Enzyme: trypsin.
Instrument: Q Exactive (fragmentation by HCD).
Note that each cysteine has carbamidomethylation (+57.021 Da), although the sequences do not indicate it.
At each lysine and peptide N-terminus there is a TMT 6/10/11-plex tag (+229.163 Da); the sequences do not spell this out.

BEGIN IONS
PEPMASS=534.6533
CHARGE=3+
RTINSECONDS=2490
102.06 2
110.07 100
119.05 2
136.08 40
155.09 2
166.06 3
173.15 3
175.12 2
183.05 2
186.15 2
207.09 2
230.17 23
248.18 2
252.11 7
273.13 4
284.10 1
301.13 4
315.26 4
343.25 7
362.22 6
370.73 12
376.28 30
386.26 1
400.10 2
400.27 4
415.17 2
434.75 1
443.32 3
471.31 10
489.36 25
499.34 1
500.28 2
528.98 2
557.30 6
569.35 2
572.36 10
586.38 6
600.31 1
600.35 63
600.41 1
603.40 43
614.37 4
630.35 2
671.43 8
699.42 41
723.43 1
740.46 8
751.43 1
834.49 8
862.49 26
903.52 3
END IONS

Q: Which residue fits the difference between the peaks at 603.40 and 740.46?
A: Taking the difference yields 137.06, in agreement with histidine (H), residue mass 137.06.

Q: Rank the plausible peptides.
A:
  IGAEVYHNLK: 99%

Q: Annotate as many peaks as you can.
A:
376.28	y1+
489.36	y2+
603.40	y3+
740.46	y4+
370.73	y4++
903.52	y5+
630.35	y9++
343.25	b1+
400.27	b2+
471.31	b3+
600.35	b4+
699.42	b5+
862.49	b6+
500.28	b7++
557.30	b8++
586.38	y3-NH3+
723.43	y4-NH3+
362.22	y4-NH3++
315.26	a1+
443.32	a3+
572.36	a4+
671.43	a5+
834.49	a6+
528.98	prec-NH3+++
252.11	int(HN)
273.13	int(YH-CO)
301.13	int(YH)
415.17	int(YHN)
102.06	immonium E
110.07	immonium H
136.08	immonium Y
230.17	whole tag

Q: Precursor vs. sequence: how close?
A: By calculation the m/z is 534.6520, which means an error of +2.4 ppm.

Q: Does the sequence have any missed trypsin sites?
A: Zero missed sites.

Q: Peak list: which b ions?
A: b1, b2, b3, b4, b5, b6, b7 and b8.